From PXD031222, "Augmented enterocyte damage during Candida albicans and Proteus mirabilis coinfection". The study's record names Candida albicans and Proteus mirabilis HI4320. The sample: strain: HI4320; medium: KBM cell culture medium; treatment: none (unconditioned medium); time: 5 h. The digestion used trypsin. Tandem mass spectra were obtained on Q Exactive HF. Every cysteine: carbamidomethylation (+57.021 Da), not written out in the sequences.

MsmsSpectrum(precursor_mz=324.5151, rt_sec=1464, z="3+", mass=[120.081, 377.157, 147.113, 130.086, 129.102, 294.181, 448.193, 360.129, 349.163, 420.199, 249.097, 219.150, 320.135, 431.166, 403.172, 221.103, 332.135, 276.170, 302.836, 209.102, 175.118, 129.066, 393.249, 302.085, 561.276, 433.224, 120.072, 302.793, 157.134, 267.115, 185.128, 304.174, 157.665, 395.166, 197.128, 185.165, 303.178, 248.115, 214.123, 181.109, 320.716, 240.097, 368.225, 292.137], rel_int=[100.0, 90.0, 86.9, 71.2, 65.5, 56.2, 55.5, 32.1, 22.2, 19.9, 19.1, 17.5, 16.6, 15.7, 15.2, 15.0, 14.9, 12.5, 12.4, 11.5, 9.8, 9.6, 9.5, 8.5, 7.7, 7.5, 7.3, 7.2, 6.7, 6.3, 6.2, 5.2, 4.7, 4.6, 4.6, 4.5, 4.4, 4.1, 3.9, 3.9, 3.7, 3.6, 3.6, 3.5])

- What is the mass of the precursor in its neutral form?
  970.523 Da, calculated as (m/z − 1.00728) × 3.

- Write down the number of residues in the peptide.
  Number of residues: 8.

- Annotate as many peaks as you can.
  147.113  y1
294.181  y2
393.249  y3
197.128  y3++
395.166  b3
129.102  y1-H2O
130.086  y1-NH3
276.170  y2-H2O
240.097  b2-H2O
377.157  b3-H2O
448.193  b4-H2O
561.276  b5-H2O
157.134  internal-AL-CO
181.109  internal-HA-CO
185.128  internal-AL
209.102  internal-HA
120.081  imm(F)

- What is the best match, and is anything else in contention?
  EQHALVFK
Conf.: probable

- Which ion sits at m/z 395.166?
  The ion b3 gives the peak at m/z 395.166; it corresponds to the first 3 residues (EQH), charge 1+.

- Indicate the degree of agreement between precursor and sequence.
  The calculated m/z equals 324.5151; accordingly, the error equals -0.1 ppm.

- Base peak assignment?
  m/z: 120.081 | Ion: imm(F) | Description: the immonium ion of phenylalanine